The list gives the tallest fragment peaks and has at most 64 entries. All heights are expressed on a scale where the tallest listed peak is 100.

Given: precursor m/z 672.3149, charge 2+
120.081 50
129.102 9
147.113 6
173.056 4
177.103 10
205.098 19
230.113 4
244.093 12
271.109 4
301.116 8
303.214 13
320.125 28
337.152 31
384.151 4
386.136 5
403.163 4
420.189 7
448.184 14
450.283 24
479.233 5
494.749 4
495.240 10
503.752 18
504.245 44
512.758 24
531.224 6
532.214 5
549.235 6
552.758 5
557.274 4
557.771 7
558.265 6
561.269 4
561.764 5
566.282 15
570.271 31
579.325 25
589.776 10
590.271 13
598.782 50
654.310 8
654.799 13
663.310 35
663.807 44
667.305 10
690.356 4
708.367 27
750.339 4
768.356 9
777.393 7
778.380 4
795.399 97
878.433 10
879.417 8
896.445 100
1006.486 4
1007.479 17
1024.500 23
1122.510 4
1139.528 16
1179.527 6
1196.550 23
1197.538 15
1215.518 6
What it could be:
  FGDQTSEEFRK 0.99
Calculated monoisotopic mass: 1342.6153 Da; Precursor mass error: -0.1 ppm; Matched intensity: 84%; Bonds covered: 10 of 10; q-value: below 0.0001; Species: Mus musculus; Neutral mass: 1342.615 Da; Order taken from the database: none
Matched peaks:
120.08 imm. F
129.10 y1-H2O
147.11 y1
173.06 int. GD
177.10 a2
205.10 b2
230.11 int. QT
244.09 int. DQ
301.12 int. GDQ
303.21 y2
320.13 b3
420.19 a4
448.18 b4
450.28 y3
503.75 y8-H2O++
504.25 y8-NH3++
512.76 y8++
531.22 b5-H2O
549.24 b5
561.27 y9-H2O++
561.76 y9-NH3++
570.27 y9++
579.33 y4
589.78 y10-H2O++
590.27 y10-H2O++ 13C
598.78 y10++
663.31 p-H2O++
663.81 p-NH3++
690.36 y5-H2O
708.37 y5
777.39 y6-H2O
778.38 y6-NH3
795.40 y6
878.43 y7-H2O
879.42 y7-NH3
896.45 y7
1007.48 y8-NH3
1024.50 y8
1122.51 y9-NH3
1139.53 y9
1196.55 y10
1197.54 y10 13C

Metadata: The sample originates from Mus musculus. Experimental condition: material: placental extracellular vesicles; time: embryonic day 10.5; extract: size exclusion chromatography EVs, gel band. Enzyme used for proteolysis: trypsin. MS instrument: Orbitrap Fusion.